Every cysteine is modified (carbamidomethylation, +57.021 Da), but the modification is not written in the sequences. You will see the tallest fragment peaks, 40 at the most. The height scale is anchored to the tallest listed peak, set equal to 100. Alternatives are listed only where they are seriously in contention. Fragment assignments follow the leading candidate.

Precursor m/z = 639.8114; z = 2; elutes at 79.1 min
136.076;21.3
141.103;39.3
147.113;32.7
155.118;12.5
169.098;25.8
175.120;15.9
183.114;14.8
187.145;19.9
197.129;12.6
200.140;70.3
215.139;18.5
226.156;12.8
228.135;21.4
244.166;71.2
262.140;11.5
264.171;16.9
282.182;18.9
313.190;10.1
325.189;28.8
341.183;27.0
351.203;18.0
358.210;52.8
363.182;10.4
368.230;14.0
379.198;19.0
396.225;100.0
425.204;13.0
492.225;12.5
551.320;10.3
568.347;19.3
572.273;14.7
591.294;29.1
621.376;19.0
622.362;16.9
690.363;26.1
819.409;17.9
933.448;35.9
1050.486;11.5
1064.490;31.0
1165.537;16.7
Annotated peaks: 175.120 y1+ +R | 363.182 y3+ +MG | 492.225 y4+ +E | 591.294 y5+ +V | 690.363 y6+ +V | 819.409 y7+ +E | 933.448 y8+ +N | 1064.490 y9+ +M | 1165.537 y10+ +T | 215.139 b2+ +IT | 197.129 b2-H2O+ | 187.145 a2+
Interpretation: ITMNEVVEMGR - 99%
PTMs: none
Elemental formula: C52H91N15O18S2
Intensity explained: 25%
From protein: Fatty acyl-CoA reductase (A0A8R1WMQ3)
Location: 320-330
Protein's organism: Bombyx mori
Residues the ladder does not order: M9-G10

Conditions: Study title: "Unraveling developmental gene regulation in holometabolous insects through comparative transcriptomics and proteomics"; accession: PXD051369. Species of origin: Bombyx mori. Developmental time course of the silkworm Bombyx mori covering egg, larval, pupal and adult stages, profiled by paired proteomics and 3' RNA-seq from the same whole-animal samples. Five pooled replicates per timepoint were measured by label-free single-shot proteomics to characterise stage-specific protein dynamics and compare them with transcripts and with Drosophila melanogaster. The sample: material: whole animal; time: pupa, day 3 post-pupation; stage: pupa. The protease used was trypsin. Instrument = Orbitrap Exploris 480; fragmentation = HCD.